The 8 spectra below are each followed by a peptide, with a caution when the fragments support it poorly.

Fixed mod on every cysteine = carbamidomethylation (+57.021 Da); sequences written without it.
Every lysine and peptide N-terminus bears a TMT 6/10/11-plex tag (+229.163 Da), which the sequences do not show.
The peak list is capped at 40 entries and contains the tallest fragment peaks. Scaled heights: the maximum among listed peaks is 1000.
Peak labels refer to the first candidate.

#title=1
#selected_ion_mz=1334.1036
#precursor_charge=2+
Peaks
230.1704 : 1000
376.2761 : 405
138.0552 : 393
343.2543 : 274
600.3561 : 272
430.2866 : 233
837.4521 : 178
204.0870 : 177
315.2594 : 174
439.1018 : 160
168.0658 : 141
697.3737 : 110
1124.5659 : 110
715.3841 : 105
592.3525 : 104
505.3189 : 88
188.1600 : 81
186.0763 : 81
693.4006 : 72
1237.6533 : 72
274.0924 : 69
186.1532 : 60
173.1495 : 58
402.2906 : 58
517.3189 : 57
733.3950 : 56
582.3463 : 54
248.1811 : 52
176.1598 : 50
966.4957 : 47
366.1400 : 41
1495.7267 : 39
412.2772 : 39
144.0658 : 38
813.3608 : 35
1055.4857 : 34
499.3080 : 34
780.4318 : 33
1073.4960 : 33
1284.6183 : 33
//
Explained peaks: no ion series assigned
Candidate: unknown

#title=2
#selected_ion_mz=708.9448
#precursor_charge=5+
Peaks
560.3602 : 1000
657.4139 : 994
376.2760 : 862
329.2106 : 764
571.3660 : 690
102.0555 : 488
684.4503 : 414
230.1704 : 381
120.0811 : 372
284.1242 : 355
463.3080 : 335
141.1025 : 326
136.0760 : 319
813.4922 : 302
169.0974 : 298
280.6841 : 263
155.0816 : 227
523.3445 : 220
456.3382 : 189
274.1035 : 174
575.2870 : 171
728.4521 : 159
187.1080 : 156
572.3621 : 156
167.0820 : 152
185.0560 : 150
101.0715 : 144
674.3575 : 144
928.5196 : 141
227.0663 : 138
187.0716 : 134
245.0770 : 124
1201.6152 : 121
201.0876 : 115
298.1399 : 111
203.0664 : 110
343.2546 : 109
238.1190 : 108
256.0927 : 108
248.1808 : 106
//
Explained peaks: no ion series assigned
Candidate: not identified

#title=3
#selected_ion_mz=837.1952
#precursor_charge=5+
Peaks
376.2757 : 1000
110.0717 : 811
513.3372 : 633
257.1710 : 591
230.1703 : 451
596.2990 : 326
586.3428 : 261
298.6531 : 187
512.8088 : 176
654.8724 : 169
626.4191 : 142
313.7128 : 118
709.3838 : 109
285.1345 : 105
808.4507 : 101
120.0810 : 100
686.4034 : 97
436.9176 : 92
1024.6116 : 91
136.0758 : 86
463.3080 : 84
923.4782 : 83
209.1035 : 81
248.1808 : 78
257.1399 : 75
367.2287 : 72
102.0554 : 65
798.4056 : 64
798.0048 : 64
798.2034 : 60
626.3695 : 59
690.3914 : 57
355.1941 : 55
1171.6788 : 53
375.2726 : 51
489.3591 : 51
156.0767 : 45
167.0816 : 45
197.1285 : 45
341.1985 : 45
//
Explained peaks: no ion series assigned
Candidate: unknown

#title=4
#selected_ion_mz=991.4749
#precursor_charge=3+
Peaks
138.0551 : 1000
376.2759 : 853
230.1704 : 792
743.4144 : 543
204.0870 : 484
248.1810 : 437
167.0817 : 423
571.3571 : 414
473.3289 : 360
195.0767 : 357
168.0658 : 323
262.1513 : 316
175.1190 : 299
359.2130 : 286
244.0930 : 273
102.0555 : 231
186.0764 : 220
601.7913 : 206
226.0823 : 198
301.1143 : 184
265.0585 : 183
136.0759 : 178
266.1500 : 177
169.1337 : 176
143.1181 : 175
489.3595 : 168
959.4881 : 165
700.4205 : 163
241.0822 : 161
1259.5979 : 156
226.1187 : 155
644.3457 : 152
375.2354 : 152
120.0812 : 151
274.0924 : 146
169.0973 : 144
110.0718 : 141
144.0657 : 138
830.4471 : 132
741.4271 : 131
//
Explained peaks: no ion series assigned
Candidate: not identified

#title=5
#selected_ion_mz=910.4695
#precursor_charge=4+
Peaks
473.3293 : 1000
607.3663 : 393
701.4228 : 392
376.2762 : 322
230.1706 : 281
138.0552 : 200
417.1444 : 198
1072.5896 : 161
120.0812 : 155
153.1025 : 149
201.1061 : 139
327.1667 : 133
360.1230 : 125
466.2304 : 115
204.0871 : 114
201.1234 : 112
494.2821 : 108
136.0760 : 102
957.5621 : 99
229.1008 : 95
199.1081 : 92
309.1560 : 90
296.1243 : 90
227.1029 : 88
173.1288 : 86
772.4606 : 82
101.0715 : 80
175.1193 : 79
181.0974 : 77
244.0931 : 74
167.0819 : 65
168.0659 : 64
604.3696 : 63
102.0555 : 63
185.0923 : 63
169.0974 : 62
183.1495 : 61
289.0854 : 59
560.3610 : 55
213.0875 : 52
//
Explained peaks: no ion series assigned
Candidate: no peptide assigned

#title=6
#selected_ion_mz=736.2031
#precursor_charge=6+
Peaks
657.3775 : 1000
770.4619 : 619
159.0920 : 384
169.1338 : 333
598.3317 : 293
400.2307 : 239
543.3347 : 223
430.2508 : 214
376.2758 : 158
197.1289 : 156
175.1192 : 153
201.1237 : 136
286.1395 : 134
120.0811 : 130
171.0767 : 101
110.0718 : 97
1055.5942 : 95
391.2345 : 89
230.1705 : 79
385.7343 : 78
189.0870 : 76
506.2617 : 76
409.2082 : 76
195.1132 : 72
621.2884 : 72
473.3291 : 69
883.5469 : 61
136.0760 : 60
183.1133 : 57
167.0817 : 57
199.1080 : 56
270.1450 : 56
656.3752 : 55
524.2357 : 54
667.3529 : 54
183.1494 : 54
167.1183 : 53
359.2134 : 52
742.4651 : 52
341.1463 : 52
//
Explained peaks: no ion series assigned
Candidate: no reliable match

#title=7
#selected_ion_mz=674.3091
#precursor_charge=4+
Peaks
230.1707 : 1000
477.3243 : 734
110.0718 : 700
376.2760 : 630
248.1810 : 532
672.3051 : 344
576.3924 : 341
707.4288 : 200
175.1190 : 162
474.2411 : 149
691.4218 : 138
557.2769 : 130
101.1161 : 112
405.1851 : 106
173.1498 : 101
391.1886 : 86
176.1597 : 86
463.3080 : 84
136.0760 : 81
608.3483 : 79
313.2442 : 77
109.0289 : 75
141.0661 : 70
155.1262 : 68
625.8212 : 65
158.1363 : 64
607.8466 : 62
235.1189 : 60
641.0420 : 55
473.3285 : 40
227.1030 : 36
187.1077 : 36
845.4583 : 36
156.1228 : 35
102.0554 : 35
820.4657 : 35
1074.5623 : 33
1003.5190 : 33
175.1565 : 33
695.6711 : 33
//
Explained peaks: no ion series assigned
Candidate: no reliable match

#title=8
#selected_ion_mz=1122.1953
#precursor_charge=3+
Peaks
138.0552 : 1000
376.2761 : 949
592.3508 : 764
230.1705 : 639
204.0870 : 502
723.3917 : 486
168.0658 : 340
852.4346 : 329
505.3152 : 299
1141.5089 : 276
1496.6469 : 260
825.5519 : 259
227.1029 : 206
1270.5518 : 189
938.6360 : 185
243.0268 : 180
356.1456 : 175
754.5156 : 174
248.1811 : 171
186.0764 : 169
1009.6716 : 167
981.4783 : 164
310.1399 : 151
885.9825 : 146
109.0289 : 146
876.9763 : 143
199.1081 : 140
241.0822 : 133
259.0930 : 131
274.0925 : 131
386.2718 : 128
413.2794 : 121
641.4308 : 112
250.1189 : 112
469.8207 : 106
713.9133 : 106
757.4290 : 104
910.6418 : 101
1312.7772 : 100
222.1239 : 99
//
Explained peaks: [(376.2761, "y(1)"), (505.3152, "y(2)"), (592.3508, "y(3)"), (723.3917, "y(4)"), (852.4346, "y(5)"), (981.4783, "y(6)"), (1141.5089, "y(7)"), (1270.5518, "y(8)"), (1496.6469, "y(10)"), (386.2718, "b(1)"), (641.4308, "b(4)"), (754.5156, "b(5)"), (825.5519, "b(6)"), (413.2794, "b(6)++"), (938.6360, "b(7)"), (469.8207, "b(7)++"), (1009.6716, "b(8)"), (1312.7772, "b(11)"), (713.9133, "b(12)++"), (757.4290, "b(13)++"), (885.9825, "b(16)-H3PO4++"), (910.6418, "a(7)"), (199.1081, "internal PE-CO"), (227.1029, "internal PE"), (241.0822, "internal EE-H2O"), (259.0930, "internal EE"), (356.1456, "internal PEE"), (230.1705, "intact tag")]
Candidate: RLAALALASSENSSST(+79.97)PEECEEMSEK
Assignment confidence: 65%
Also possible: RLAALALASSENSSS(+79.97)TPEECEEMSEK, probability 15%; RLAALALASSENSS(+79.97)STPEECEEMSEK, probability 15%
Positional isomers that this scan does not fully resolve.
Organism: Homo sapiens

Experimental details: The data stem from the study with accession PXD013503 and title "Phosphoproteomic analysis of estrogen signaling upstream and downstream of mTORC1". The sample was obtained from Homo sapiens. What were the spectra measured on? Q Exactive.